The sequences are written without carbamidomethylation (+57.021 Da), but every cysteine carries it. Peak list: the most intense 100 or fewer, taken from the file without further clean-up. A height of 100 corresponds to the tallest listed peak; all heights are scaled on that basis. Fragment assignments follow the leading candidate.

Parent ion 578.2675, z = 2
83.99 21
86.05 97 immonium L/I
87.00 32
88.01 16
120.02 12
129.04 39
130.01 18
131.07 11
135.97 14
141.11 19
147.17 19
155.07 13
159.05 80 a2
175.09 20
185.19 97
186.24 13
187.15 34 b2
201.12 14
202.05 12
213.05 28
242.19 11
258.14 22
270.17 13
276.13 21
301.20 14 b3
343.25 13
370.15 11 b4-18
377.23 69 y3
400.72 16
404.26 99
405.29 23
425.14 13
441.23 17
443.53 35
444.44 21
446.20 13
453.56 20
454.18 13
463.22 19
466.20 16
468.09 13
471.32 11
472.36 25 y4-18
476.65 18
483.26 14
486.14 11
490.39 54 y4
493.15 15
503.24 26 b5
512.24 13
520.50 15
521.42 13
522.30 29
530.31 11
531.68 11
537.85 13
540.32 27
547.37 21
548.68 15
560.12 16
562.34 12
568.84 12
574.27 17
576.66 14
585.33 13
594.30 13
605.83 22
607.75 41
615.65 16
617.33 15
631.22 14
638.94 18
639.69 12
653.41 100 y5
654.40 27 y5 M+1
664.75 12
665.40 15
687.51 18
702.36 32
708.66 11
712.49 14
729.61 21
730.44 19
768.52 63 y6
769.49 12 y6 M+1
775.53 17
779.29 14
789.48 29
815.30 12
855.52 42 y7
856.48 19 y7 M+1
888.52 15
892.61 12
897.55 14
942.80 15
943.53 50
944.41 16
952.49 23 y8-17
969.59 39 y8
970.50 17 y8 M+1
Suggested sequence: DANSDYLTTR
ID confidence: 99%
Other contenders: none
PTMs: none
Elemental formula: C47H74N14O20
Mass error: +0.1 ppm
Share of listed intensity explained: 32%
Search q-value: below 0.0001
Protein's organism: Toxoplasma gondii
Observed mass: 1154.520 Da
Residues the ladder does not order: D1-A2, T8-R10

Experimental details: The sample was prepared from Toxoplasma gondii. Protease for the digest: trypsin. Note that the instrument was Orbitrap Eclipse. Fragment masses are of low resolution, good to about 0.5 m/z.